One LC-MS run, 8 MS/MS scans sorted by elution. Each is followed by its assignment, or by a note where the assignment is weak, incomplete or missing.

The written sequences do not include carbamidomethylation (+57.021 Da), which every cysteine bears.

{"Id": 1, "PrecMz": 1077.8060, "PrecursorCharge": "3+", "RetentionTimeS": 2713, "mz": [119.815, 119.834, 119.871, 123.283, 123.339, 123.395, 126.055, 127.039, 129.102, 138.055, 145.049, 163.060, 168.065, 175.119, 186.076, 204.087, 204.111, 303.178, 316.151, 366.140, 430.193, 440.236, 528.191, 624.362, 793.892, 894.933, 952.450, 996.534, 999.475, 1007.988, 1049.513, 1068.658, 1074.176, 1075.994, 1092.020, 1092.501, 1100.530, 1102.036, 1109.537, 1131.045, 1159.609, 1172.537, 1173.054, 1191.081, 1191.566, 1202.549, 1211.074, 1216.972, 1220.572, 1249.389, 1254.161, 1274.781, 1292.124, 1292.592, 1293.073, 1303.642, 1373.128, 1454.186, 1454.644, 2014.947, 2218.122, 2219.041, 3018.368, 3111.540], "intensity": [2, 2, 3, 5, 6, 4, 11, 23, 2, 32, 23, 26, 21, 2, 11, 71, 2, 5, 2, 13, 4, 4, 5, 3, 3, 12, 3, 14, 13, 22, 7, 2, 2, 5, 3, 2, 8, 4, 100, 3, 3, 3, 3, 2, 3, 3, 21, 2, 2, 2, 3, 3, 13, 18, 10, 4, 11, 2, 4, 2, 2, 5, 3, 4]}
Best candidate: SDLNPAN(+1216.42)GSYPFQALHQR
Assignment confidence: 90%
Molecular formula: C134H207N29O63
Mass error: +2.4 ppm
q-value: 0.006
Neutral mass: 3230.396 Da
Peak assignments: y1 +R 175.119; y2 +Q 303.178; y3 +H 440.236; y5 +AL 624.362; y8 +PFQ 996.534; y9 +Y 1159.609; y11 +GS 1303.642; b3 +SDL 316.151; b4 +N 430.193; oxonium HexNAc fragment 138.055; oxonium HexNAc-2H2O 168.065; oxonium HexNAc-H2O 186.076; oxonium HexNAc 204.087; oxonium HexHexNAc 366.140; oxonium Hex2HexNAc 528.191; Y0(2+) 1007.988; Y1(2+) 1109.537; Y2(2+) 1211.074; Y4(2+) 1373.128; Y0 2014.947

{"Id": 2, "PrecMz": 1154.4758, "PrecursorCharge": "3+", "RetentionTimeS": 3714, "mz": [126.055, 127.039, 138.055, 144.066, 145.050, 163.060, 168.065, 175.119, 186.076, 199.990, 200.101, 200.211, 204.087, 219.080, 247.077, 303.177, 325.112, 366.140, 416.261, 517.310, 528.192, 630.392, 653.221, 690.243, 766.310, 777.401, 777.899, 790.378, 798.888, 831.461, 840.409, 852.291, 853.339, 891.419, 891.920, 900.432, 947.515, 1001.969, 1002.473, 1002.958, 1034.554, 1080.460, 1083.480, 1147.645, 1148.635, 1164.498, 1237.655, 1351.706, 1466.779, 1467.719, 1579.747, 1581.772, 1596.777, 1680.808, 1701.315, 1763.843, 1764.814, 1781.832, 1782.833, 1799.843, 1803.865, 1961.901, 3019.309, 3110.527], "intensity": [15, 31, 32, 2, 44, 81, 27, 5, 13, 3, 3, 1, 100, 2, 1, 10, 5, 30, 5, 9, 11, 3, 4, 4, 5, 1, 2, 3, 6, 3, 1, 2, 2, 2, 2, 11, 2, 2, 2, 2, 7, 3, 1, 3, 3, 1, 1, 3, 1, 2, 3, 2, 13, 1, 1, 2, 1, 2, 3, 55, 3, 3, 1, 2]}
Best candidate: DMSDGFISN(+1864.63)LTIQR
Assignment confidence: 90%
Molecular formula: C137H225N21O79S
Mass error: +2.9 ppm
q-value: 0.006
Neutral mass: 3460.406 Da
Peak assignments: y1 +R 175.119; y2 +Q 303.177; y3 +I 416.261; y4 +T 517.310; y5 +L 630.392; y7 +SN 831.461; y10 +GFI 1148.635; b2 +DM 247.077; b6 653.221; b7 +I 766.310; b8 +S 853.339; b10 +NL 1080.460; b11-17 1164.498; a2 219.080; oxonium HexNAc fragment 138.055; oxonium HexNAc fragment 144.066; oxonium HexNAc-2H2O 168.065; oxonium HexNAc-H2O 186.076; oxonium HexNAc 204.087; oxonium HexHexNAc 366.140; oxonium Hex2HexNAc 528.192; Y0(2+) 798.888; Y1(2+) 900.432; Y2(2+) 1001.969; Y0 1596.777; Y1 1799.843; Y2(2+) iso1 1002.473

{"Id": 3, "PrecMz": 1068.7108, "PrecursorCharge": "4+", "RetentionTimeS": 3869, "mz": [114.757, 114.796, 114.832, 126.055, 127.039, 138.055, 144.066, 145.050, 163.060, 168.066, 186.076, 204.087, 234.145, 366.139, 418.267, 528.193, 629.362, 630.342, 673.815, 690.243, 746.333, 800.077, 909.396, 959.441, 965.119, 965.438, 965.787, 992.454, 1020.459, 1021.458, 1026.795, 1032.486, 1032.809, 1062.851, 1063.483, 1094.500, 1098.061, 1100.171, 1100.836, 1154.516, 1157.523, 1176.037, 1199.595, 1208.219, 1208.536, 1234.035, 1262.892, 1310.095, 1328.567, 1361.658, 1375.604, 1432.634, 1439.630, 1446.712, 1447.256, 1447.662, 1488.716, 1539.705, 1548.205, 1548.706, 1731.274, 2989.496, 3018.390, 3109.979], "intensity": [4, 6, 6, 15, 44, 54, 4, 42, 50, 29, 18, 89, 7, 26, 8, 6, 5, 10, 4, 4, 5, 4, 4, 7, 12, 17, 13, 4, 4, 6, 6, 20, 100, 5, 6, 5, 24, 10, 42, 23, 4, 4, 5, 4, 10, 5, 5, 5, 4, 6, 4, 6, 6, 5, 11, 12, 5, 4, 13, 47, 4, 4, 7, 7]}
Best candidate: YSVQHMYFTYN(+1378.48)LSDTEHFPNAISK isolated at M+1
Assignment confidence: 90%
Molecular formula: C184H272N34O80S
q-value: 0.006
Neutral mass: 4270.814 Da (M+1 peak)
Peak assignments: y2 +SK 234.145; y4 +AI 418.267; y6 +PN 629.362; b6 746.333; b7 +Y 909.396; b9 +FT 1157.523; oxonium HexNAc fragment 138.055; oxonium HexNAc fragment 144.066; oxonium HexNAc-2H2O 168.066; oxonium HexNAc-H2O 186.076; oxonium HexNAc 204.087; oxonium HexHexNAc 366.139; oxonium Hex2HexNAc 528.193; Y1(3+) 1032.486; Y2(3+) 1100.171; Y4(3+) 1208.219; Y1(2+) 1548.205; Y1(2+) iso1 1548.706

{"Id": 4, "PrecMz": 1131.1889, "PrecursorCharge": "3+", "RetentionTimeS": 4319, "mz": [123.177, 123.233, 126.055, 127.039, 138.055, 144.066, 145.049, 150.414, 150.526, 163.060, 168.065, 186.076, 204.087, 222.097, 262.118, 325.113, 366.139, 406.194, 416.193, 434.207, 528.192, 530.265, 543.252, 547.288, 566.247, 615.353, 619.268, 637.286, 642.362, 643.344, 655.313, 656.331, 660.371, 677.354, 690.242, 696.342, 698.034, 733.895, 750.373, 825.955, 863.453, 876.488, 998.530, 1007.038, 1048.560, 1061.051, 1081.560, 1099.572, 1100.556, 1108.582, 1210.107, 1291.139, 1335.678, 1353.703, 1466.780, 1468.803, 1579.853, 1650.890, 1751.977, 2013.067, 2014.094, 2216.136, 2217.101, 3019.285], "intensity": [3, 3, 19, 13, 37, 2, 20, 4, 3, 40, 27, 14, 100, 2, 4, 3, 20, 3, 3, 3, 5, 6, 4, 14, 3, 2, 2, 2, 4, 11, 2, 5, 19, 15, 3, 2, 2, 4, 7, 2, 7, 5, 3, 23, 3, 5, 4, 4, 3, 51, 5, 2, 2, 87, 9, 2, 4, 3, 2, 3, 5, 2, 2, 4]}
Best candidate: N(+1378.48)FTALIPGTTVEILHGDSK
Assignment confidence: 90%
Molecular formula: C142H231N25O69
Mass error: +3.3 ppm
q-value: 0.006
Neutral mass: 3390.545 Da
Peak assignments: y4 406.194; y5 +H 543.252; y6 +L 656.331; y13 1353.703; y13(2+) 677.354; y14 +I 1466.780; y14(2+) 733.895; y15 +L 1579.853; y16 +A 1650.890; y16(2+) 825.955; y17(2+) +T 876.488; b2 +NF 262.118; b4 +TA 434.207; b5 +L 547.288; b6 +I 660.371; y10-17 1081.560; y13-18 1335.678; b4-18 416.193; b5-17 530.265; b6-18 642.362; b6-17 643.344; b10-18 998.530; oxonium HexNAc fragment 138.055; oxonium HexNAc fragment 144.066; oxonium HexNAc-2H2O 168.065; oxonium HexNAc-H2O 186.076; oxonium HexNAc 204.087; oxonium HexHexNAc 366.139; oxonium Hex2HexNAc 528.192; Y0(2+) 1007.038; Y1(2+) 1108.582; Y2(2+) 1210.107; Y3(2+) 1291.139; Y0 2013.067; Y1 2216.136

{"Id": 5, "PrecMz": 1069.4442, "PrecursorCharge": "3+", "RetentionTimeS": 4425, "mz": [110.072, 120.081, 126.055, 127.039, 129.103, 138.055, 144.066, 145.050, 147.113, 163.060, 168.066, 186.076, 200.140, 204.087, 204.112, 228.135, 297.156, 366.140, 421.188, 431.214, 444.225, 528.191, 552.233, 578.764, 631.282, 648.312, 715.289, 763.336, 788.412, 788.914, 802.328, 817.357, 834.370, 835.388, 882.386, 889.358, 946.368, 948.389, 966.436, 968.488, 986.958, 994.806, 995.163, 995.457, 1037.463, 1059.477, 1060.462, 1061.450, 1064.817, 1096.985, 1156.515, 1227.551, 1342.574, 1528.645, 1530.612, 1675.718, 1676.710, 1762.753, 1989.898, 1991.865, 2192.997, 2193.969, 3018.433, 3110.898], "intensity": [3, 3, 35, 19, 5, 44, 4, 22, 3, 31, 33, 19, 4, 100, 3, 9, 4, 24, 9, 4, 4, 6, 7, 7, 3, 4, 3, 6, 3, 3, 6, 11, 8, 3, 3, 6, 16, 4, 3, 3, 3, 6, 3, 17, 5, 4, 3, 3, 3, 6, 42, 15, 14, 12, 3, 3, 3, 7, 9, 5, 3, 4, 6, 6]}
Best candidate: N(+1216.42)LSFWDAPLGSSYMCNK
Assignment confidence: 90%
Molecular formula: C134H204N24O62S2
Mass error: +3.7 ppm
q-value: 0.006
Neutral mass: 3205.311 Da
Peak assignments: y1 +K 147.113; y3 +CN 421.188; y4 +M 552.233; y5 +Y 715.289; y6 +S 802.328; y7 +S 889.358; y8 +G 946.368; y9 +L 1059.477; y10 +P 1156.515; y10(2+) 578.764; y11 +A 1227.551; y12 +D 1342.574; y13 +W 1528.645; y14 +F 1675.718; y15 +S 1762.753; b2 +NL 228.135; b5 +SFW 648.312; b6 +D 763.336; b7 +A 834.370; y1-18 129.103; b3-18 297.156; b4-18 444.225; b5-17 631.282; b7-17 817.357; a2 200.140; oxonium HexNAc fragment 138.055; oxonium HexNAc fragment 144.066; oxonium HexNAc-2H2O 168.066; oxonium HexNAc-H2O 186.076; oxonium HexNAc 204.087; oxonium HexHexNAc 366.140; oxonium Hex2HexNAc 528.191; Y0(2+) 995.457; Y1(2+) 1096.985; Y0 1989.898; Y1 2192.997; imm. F 120.081; y14 iso1 1676.710

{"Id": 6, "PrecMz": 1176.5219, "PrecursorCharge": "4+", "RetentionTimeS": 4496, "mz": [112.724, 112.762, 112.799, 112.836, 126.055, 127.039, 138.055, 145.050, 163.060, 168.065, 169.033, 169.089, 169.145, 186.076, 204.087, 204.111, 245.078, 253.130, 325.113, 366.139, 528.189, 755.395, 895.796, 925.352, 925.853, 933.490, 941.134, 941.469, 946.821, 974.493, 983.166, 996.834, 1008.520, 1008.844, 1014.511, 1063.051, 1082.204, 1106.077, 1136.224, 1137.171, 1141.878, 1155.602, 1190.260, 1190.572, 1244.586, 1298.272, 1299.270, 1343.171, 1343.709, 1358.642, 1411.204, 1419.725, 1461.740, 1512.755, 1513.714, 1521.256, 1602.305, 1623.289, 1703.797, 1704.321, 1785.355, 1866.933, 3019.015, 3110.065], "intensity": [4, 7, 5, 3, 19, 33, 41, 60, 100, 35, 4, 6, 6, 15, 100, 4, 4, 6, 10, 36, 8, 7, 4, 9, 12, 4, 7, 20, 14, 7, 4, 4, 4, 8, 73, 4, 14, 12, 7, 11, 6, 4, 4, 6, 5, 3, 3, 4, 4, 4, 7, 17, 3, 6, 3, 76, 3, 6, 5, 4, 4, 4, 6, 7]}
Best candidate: unknown
Neutral mass: 4702.058 Da

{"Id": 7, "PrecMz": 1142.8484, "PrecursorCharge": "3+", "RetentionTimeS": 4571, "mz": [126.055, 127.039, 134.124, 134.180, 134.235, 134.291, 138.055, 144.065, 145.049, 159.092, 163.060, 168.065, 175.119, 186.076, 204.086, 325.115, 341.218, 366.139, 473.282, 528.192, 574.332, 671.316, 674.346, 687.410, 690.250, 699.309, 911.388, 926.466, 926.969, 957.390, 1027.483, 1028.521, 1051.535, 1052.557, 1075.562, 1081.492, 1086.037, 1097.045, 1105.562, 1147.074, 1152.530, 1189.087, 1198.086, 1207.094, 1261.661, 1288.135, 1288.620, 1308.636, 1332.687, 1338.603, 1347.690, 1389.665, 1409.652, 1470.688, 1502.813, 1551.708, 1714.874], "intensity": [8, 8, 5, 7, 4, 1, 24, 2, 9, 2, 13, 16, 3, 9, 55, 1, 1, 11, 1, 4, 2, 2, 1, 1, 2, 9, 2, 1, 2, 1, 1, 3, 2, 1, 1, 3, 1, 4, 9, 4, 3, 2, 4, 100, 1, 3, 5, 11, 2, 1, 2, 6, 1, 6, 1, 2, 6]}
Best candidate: LEDGFHPDAVAWAN(+1216.42)LTNAIR
Assignment confidence: 90%
Molecular formula: C145H224N30O65
Mass error: +2.6 ppm
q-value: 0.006
Neutral mass: 3425.523 Da
Peak assignments: y1 +R 175.119; y4 +NAI 473.282; y5 +T 574.332; y6 +L 687.410; y17(2+) 926.969; b6 699.309; b8 +PD 911.388; b10 +AV 1081.492; b11 +A 1152.530; b12 +W 1338.603; b13 +A 1409.652; a6 671.316; oxonium HexNAc fragment 138.055; oxonium HexNAc fragment 144.065; oxonium HexNAc-2H2O 168.065; oxonium HexNAc-H2O 186.076; oxonium HexNAc 204.086; oxonium HexHexNAc 366.139; oxonium Hex2HexNAc 528.192; Y0(2+) 1105.562; Y1(2+) 1207.094; Y2(2+) 1308.636; Y3(2+) 1389.665; Y4(2+) 1470.688; Y5(2+) 1551.708; imm. W 159.092

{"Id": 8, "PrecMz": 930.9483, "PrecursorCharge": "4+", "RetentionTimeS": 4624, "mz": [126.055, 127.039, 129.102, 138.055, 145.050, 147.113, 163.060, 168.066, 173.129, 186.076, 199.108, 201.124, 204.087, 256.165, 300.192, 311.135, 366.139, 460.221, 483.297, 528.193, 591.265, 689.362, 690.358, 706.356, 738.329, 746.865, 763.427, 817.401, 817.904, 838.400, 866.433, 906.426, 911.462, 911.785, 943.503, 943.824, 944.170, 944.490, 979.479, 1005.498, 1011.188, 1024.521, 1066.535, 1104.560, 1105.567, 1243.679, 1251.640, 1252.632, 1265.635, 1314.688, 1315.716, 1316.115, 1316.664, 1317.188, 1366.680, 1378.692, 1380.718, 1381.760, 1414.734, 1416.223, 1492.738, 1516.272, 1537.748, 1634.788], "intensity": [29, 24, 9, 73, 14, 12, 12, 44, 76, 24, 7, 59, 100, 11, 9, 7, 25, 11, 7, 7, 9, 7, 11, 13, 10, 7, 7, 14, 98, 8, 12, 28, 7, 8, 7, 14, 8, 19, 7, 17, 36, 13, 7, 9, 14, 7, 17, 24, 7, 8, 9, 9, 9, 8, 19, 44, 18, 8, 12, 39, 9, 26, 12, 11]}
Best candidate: unassigned
Neutral mass: 3719.764 Da

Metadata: The analysed material came from Mus musculus. The sample: material: primary myoblasts; genotype: floxed control (Tnf flox); time: 2 days differentiation; extract: cytoplasmic protein fraction. Cleavage enzyme: trypsin. Peptides were fragmented with HCD and the spectra were recorded on Orbitrap Exploris 480.